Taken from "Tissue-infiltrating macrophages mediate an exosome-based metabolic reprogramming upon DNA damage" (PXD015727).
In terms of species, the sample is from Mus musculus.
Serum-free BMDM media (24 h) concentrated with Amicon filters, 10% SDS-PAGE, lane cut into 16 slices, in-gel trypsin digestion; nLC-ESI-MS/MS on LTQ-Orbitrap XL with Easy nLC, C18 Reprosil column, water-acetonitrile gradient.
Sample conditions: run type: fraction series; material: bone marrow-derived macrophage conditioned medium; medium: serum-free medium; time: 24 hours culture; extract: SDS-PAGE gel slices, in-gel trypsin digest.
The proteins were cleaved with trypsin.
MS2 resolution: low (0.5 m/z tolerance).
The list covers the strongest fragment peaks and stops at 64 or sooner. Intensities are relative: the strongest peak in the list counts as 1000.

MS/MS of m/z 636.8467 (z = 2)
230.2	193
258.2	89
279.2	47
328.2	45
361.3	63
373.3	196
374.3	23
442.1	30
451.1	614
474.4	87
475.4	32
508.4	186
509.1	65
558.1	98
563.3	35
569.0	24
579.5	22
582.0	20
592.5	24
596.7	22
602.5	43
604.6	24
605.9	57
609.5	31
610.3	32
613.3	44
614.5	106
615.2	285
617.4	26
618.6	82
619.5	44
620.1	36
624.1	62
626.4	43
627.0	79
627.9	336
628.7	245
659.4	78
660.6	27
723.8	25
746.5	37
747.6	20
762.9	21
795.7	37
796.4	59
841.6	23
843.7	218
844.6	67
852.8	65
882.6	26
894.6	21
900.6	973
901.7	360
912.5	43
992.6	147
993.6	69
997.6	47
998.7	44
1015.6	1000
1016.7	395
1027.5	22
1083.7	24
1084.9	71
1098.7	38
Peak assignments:
- 1015.6: y9
- 900.6: y8
- 451.1: y8^2+
- 1016.7: y9 M+1
- 901.7: y8 M+1
- 627.9: parent-H2O^2+
- 843.7: y7
- 373.3: b3
- 230.2: a2
- 508.4: y9^2+
- 614.5: b6
- 558.1: y10^2+
- 258.2: b2
- 474.4: y3
- 659.4: y5
- 844.6: y7 M+1
- 361.3: y2
- 997.6: y9-H2O
- 912.5: b9
- 602.5: y4
- 1098.7: b10
- 746.5: y6
- 475.4: y3 M+1
- 660.6: y5 M+1
- 882.6: y8-H2O
- 374.3: b3 M+1
- 894.6: b9-H2O
- 747.6: y6 M+1
Sequences that fit:
1. [+57.0215]-TVDGPSGKLWR, 0.75
Measured neutral mass: 1271.679 Da